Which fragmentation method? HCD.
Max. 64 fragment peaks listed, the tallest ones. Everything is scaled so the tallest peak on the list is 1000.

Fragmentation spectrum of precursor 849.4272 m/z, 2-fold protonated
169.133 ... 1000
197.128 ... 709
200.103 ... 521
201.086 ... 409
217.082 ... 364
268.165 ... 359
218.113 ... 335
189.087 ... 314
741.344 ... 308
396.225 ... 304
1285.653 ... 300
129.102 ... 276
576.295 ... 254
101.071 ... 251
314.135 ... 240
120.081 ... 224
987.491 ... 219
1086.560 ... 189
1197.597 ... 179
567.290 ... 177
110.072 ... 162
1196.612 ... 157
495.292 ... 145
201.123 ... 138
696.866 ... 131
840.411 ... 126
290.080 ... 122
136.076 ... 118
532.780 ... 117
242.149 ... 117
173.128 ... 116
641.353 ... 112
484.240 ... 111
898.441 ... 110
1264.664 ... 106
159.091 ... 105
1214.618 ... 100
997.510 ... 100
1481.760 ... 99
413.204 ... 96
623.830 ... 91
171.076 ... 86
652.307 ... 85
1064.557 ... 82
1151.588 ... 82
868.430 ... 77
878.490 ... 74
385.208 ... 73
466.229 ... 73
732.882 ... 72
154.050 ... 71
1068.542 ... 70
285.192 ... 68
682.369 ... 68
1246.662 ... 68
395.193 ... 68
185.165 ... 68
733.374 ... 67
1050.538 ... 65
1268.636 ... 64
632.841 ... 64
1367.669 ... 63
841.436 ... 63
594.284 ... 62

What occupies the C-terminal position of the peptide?
Alanine, A.

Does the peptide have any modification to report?
None to report.

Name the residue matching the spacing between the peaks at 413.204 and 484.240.
The gap equals 71.036 and corresponds to alanine (A), which has a residue mass of 71.037.

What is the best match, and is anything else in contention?
SEPVAQVFVHGESLQA
Match confidence: 99%

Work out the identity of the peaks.
218.11 y2, 741.34 y7, 840.41 y8, 987.49 y9, 1086.56 y10, 1214.62 y11, 1285.65 y12, 1481.76 y14, 217.08 b2, 314.14 b3, 413.20 b4, 484.24 b5, 1151.59 b11, 576.30 b11²⁺, 1367.67 b13, 200.10 y2-H2O, 201.09 y2-NH3, 1068.54 y10-H2O, 1196.61 y11-H2O, 1197.60 y11-NH3, 1268.64 y12-NH3, 732.88 y14-NH3²⁺, 395.19 b4-H2O, 466.23 b5-H2O, 594.28 b6-H2O, 567.29 b11-H2O²⁺, 189.09 a2, 385.21 a4, 169.13 int. PV-CO, 173.13 int. SL-CO, 197.13 int. PV, 201.12 int. SL, 242.15 int. LQ, 268.17 int. PVA, 396.23 int. PVAQ, 495.29 int. PVAQV, 101.07 imm. Q, 110.07 imm. H, 120.08 imm. F

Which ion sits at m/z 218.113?
That's y2 at m/z 218.113, in other words the last 2 residues (QA), charge 1+.

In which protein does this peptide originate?
Long-chain-fatty-acid--CoA ligase 1 (ACSL1, P33121), residues 580 to 595.